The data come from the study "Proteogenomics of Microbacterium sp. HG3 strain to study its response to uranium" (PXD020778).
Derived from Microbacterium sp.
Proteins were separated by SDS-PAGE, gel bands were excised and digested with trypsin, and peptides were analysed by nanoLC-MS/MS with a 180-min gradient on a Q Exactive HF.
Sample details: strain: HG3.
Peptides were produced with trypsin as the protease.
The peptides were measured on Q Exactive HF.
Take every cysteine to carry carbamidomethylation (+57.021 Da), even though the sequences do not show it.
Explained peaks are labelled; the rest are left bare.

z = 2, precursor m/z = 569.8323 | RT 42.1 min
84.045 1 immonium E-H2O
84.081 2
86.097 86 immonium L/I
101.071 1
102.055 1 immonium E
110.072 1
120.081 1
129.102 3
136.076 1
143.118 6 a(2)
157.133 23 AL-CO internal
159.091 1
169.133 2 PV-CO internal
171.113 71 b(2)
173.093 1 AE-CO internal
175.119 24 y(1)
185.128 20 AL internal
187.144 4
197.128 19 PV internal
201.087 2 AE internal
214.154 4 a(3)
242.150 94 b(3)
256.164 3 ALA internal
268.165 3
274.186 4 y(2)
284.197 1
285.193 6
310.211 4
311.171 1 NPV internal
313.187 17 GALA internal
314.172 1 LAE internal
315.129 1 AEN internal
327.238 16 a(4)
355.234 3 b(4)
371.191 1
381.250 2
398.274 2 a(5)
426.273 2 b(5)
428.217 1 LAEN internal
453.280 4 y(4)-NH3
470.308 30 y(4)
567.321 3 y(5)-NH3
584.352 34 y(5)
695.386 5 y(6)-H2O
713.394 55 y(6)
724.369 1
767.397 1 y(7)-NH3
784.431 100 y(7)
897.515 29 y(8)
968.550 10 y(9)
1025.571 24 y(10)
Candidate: LGALAENPVVR
Confidence: 99%
Mods: none; Molecular formula: C50H87N15O15; Calculated mass: 1137.6506 Da; Intensity explained: 95%; Bond coverage: 9 of 10; Measured neutral mass: 1137.650 Da; Order not fixed by the main ion series: P8-V9